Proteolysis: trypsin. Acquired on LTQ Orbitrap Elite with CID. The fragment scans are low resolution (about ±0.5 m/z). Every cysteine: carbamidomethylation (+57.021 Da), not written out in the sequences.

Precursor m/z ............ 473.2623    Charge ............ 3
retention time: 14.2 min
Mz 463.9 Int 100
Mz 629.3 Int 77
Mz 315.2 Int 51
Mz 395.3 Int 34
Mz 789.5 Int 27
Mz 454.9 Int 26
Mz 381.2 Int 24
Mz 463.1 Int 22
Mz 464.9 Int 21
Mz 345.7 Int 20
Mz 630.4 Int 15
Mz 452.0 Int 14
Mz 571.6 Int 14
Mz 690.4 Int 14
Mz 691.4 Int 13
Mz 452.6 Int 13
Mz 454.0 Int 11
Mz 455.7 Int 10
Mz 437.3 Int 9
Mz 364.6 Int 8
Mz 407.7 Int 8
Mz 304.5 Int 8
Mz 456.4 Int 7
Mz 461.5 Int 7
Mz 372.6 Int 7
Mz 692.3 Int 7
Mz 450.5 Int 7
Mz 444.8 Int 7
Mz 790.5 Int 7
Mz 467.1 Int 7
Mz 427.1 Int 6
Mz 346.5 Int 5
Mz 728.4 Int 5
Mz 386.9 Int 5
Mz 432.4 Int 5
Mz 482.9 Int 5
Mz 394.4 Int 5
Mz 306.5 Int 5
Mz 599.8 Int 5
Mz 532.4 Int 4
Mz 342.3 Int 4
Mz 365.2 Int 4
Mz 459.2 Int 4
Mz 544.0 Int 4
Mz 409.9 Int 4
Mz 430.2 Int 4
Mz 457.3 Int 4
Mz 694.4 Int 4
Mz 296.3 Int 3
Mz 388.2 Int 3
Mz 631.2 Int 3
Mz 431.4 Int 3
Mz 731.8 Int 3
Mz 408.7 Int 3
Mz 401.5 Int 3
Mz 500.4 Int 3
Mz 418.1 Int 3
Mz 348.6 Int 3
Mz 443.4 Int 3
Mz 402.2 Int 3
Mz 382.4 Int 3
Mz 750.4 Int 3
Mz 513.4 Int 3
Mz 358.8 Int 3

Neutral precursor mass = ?
1416.765 Da, the result of (m/z minus 1.00728) times 3.

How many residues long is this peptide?
The peptide is 13 residues long.

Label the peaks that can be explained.
| m/z | ion |
|---|---|
| 532.4 | y5 |
| 629.3 | y6 |
| 315.2 | y6(2+) |
| 728.4 | y7 |
| 463.9 | y9(2+) |
| 571.6 | y11(2+) |
| 690.4 | b6 |
| 345.7 | b6(2+) |
| 789.5 | b7 |
| 395.3 | b7(2+) |
| 454.9 | y9-H2O(2+) |
| 630.4 | y6 13C |
| 790.5 | b7 13C |

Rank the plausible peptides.
M(ox)ESKVVVPAEGKK [0.99]

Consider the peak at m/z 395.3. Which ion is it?
The annotation at m/z 395.3 is b7(2+), which stands for the first 7 residues (MESKVVV), charge 2+.

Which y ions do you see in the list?
y5, y6, y7, y9 and y11.

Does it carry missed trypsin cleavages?
2 missed, following K4 and K12.